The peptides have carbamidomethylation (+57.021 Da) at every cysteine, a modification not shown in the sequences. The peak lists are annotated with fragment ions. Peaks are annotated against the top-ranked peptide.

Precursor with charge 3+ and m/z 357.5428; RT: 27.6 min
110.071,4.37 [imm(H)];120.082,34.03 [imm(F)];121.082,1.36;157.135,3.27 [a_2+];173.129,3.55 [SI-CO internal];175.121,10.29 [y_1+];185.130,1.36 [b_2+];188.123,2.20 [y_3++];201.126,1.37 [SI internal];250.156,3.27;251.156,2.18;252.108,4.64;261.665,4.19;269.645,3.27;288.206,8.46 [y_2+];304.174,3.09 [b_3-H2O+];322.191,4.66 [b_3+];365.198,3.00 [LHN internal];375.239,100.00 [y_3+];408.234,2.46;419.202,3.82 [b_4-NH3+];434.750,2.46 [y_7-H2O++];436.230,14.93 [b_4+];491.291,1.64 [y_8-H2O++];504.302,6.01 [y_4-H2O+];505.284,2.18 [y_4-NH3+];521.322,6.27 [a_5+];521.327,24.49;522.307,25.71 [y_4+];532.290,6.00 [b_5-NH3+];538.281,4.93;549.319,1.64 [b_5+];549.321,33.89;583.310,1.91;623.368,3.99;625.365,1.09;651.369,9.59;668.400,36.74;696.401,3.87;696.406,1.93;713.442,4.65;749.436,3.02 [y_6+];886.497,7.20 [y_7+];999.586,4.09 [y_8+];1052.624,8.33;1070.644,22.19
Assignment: ALHNLFSIR (99%)
Modified residues: none | Molecular formula: C49H79N15O12 | Monoisotopic mass: 1069.6033 Da | Share of listed intensity explained: 60% | Backbone bonds with an ion: 8 of 8 | Measured neutral mass: 1069.607 Da | Order not fixed by the main ion series: none

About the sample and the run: The origin of the sample is Cicer arietinum. Proteins were proteolysed with trypsin. MS instrument: TripleTOF 6600.